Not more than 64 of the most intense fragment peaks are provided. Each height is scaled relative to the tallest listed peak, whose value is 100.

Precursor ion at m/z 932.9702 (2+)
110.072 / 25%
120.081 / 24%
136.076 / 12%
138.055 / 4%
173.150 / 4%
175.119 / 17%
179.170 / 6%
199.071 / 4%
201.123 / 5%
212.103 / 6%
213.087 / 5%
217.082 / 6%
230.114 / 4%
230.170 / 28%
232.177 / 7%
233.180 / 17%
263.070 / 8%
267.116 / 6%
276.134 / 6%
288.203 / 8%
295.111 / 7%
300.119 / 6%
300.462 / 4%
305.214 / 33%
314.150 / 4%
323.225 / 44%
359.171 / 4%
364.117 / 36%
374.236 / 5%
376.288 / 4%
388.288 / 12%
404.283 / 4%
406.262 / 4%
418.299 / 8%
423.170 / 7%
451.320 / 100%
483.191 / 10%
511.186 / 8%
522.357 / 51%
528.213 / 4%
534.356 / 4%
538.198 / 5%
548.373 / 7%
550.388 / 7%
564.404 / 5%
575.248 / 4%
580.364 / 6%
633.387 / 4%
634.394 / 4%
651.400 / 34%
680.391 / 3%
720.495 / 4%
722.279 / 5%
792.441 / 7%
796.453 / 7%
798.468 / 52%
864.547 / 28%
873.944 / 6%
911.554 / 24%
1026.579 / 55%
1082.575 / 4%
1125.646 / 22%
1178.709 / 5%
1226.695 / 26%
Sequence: TDM[Oxidation]FQTVDLFEAK[TMTpro] 99%
Calculated mass: 1863.9249 Da | Backbone bonds with an ion: 11 of 12 | Stretches of unproven order: T1-D2
Peak assignments:
110.072 / 25% "unknown"
120.081 / 24% "imm(F)"
136.076 / 12% "unknown"
138.055 / 4% "unknown"
173.150 / 4% "unknown"
175.119 / 17% "unknown"
179.170 / 6% "unknown"
199.071 / 4% "b2-H2O"
201.123 / 5% "internal-TV"
212.103 / 6% "internal-QT-H2O"
213.087 / 5% "unknown"
217.082 / 6% "b2"
230.114 / 4% "internal-QT"
230.170 / 28% "unknown"
232.177 / 7% "unknown"
233.180 / 17% "unknown"
263.070 / 8% "internal-DM[Oxidation]"
267.116 / 6% "internal-M[Oxidation]F-CO"
276.134 / 6% "internal-FQ"
288.203 / 8% "unknown"
295.111 / 7% "internal-M[Oxidation]F"
300.119 / 6% "b3-CH4SO"
300.462 / 4% "unknown"
305.214 / 33% "cleaved tag"
314.150 / 4% "unknown"
323.225 / 44% "unknown"
359.171 / 4% "unknown"
364.117 / 36% "b3"
374.236 / 5% "unknown"
376.288 / 4% "unknown"
388.288 / 12% "unknown"
404.283 / 4% "unknown"
406.262 / 4% "unknown"
418.299 / 8% "unknown"
423.170 / 7% "internal-M[Oxidation]FQ"
451.320 / 100% "y1"
483.191 / 10% "a4"
511.186 / 8% "b4"
522.357 / 51% "y2"
528.213 / 4% "unknown"
534.356 / 4% "unknown"
538.198 / 5% "internal-DM[Oxidation]FQ"
548.373 / 7% "unknown"
550.388 / 7% "unknown"
564.404 / 5% "unknown"
575.248 / 4% "b5-CH4SO"
580.364 / 6% "unknown"
633.387 / 4% "y3-H2O"
634.394 / 4% "unknown"
651.400 / 34% "y3"
680.391 / 3% "unknown"
720.495 / 4% "unknown"
722.279 / 5% "b6-H2O"
792.441 / 7% "unknown"
796.453 / 7% "unknown"
798.468 / 52% "y4"
864.547 / 28% "unknown"
873.944 / 6% "unknown"
911.554 / 24% "y5"
1026.579 / 55% "y6"
1082.575 / 4% "unknown"
1125.646 / 22% "y7"
1178.709 / 5% "unknown"
1226.695 / 26% "y8"

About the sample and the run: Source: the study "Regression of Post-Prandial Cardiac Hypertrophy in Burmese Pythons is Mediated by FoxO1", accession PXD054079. Organism of origin: Python bivittatus. Conditions of this sample: material: heart ventricle tissue; mixed: pooled feeding timepoints (TMT multiplex). enzyme=trypsin. Acquisition instrument: Q Exactive HF-X. Fragment m/z values are singly charged equivalents where a charge could be assigned, and as recorded otherwise.